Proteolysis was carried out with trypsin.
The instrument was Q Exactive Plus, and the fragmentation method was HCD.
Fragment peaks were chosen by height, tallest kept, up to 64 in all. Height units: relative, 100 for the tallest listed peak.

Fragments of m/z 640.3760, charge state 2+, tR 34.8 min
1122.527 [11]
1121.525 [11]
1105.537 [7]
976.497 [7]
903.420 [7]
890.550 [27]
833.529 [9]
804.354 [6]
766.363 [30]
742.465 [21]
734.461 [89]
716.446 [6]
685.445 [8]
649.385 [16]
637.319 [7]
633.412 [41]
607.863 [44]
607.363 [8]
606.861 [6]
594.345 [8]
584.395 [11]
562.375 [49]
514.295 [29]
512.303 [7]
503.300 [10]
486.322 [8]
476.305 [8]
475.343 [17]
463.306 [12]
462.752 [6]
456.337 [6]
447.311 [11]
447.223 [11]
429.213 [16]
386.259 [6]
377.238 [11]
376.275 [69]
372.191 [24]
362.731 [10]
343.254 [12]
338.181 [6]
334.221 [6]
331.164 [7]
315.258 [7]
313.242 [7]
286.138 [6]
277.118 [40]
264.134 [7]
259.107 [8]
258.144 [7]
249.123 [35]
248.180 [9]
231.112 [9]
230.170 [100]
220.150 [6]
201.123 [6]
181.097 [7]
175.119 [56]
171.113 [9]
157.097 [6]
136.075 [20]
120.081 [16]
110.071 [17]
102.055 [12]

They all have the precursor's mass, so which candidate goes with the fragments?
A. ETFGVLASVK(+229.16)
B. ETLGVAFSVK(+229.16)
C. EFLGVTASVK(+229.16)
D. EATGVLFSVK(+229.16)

Candidate C: EFLGVTASVK(+229.16).

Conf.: confident
Fragment assignments: [(102.055, "a1+"), (120.081, "imm. F"), (157.097, "int(GV)"), (171.113, "int(LG)"), (201.123, "int(VT)"), (230.170, "intact tag"), (249.123, "a2+"), (258.144, "int(GVT)"), (259.107, "b2-H2O+"), (277.118, "b2+"), (372.191, "b3-H2O+"), (376.275, "y1+"), (429.213, "b4-H2O+"), (447.223, "b4+"), (475.343, "y2+"), (562.375, "y3+"), (633.412, "y4+"), (716.446, "y5-H2O+"), (734.461, "y5+"), (833.529, "y6+"), (890.550, "y7+")]